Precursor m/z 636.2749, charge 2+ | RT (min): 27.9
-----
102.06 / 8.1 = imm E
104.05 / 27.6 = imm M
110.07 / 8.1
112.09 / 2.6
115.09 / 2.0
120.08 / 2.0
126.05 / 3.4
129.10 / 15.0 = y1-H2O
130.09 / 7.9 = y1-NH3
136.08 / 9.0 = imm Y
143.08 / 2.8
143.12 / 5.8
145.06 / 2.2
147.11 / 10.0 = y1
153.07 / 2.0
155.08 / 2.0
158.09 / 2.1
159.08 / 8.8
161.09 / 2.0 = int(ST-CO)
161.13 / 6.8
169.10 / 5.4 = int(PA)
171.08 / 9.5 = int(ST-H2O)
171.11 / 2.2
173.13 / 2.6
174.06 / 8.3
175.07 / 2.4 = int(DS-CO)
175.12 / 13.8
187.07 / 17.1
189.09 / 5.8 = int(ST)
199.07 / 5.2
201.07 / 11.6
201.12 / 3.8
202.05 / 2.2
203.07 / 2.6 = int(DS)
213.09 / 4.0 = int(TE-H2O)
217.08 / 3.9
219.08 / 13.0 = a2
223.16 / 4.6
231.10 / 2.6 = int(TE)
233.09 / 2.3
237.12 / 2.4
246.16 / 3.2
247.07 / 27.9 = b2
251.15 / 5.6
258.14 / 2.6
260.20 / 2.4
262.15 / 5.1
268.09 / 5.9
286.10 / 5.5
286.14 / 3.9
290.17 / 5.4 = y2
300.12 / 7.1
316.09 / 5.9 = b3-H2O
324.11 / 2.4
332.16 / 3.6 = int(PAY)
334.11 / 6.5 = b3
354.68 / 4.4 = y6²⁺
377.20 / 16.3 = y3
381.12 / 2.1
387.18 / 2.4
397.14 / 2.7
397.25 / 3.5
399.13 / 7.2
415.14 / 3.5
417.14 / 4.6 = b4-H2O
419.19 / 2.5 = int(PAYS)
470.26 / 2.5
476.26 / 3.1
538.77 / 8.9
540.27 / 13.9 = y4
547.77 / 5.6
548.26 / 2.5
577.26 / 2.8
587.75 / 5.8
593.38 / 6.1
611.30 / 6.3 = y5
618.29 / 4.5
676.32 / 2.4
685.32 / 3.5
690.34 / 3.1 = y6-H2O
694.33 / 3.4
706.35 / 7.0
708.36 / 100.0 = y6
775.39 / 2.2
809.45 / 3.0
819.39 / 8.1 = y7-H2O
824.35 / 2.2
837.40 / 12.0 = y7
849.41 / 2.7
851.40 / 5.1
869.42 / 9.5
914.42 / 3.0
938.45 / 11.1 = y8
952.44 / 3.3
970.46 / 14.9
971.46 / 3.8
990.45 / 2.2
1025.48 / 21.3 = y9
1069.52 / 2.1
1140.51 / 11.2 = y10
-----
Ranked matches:
1) MDSTEPAYSE[+14.0157]K | 85%
Molecular formula: C53H82N12O22S
Theoretical neutral mass: 1270.5387 Da
Error: -2.7 ppm
Intensity explained: 56%
Cleavages seen: 10 of 10
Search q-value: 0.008
From protein: Elongation factor 1-alpha 2 (EEF1A2, Q05639)

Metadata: Sample species: Homo sapiens. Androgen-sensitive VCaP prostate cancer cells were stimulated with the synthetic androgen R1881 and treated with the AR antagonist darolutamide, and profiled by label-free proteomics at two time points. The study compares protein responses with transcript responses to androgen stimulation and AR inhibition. Protein cleavage by trypsin. Tandem mass spectra were obtained on Q Exactive Plus by means of HCD fragmentation.